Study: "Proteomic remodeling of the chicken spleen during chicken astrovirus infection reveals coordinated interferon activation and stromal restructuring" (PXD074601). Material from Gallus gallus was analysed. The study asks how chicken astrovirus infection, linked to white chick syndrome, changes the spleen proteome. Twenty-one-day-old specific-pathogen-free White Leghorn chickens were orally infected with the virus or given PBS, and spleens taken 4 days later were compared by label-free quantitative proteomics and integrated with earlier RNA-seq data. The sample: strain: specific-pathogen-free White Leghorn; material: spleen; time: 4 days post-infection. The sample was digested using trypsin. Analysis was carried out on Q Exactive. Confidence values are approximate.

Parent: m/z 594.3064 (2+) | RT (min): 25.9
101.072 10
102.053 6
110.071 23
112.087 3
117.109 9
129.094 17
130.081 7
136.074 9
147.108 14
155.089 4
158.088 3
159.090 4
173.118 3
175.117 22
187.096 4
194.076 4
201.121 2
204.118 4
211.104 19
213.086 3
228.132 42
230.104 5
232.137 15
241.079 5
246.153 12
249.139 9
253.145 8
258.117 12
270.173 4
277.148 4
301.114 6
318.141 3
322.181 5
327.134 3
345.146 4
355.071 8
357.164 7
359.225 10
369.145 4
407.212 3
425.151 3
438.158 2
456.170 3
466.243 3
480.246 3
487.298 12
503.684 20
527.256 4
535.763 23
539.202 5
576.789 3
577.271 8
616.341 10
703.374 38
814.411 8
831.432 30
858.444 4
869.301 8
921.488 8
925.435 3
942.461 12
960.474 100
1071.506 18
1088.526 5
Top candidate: VQEQSEQLAR - near certain, 99%
Chemical formula: C48H82N16O19
Error: +3.4 ppm
Intensity explained: 55%
Cleavages seen: 8 of 9
Precursor neutral mass: 1186.598 Da
Fragment assignments:
- 175.117: y1
- 246.153: y2
- 487.298: y4
- 616.341: y5
- 703.374: y6
- 831.432: y7
- 960.474: y8
- 1088.526: y9
- 228.132: b2
- 942.461: b8
- 814.411: y7-NH3
- 407.212: y7-H2O^2
- 1071.506: y9-NH3
- 535.763: y9-H2O^2
- 211.104: b2-NH3
- 925.435: b8-NH3
- 101.072: immonium Q
- 112.087: immonium R-NH3